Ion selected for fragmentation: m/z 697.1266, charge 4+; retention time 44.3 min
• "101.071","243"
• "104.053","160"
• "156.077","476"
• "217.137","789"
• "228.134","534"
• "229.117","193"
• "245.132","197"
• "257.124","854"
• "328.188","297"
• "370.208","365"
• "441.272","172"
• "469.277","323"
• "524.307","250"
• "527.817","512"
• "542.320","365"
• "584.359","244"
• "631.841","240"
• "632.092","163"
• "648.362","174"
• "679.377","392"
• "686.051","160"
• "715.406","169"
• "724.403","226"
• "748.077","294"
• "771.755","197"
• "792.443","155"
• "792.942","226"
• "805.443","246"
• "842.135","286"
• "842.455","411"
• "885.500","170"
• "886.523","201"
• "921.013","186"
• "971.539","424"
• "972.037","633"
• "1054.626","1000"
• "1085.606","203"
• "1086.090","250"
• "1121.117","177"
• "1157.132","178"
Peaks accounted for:
| m/z | ion |
|---|---|
| 101.071 | imm Q |
| 104.053 | imm M |
| 217.137 | a2+ |
| 245.132 | b2+ |
| 715.406 | y5+ |
| 792.443 | y12++ |
| 792.942 | y12++ isotope |
| 885.500 | y14++ |
| 921.013 | y15++ |
| 971.539 | y16++ |
| 972.037 | y16++ isotope |
| 1085.606 | y18++ |
| 1121.117 | y19++ |
Assignment: MLQTAADITASVHKFETILHQFKR
Est. probability: 90%
PTMs: none
Precursor mass error: +1.0 ppm
Explained intensity: 29%
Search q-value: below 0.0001
From protein: Transcriptional regulator, MarR family (Amuc_2028, B2UP67)
Position in protein: 1-24
Taxon: Akkermansia muciniphila
Order not fixed by the main ion series: M1-L2, Q3-A5, D7-I8, S11-V12, H13-L19, H20-R24

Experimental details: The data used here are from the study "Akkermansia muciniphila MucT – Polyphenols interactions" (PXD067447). This one is from Akkermansia muciniphila ATCC BAA-835. The sample: strain: MucT (ATCC BAA-835); material: cells; medium: basal medium; treatment: vehicle control; time: 12 h. Digested with trypsin. Instrument: Orbitrap Exploris 480, HCD.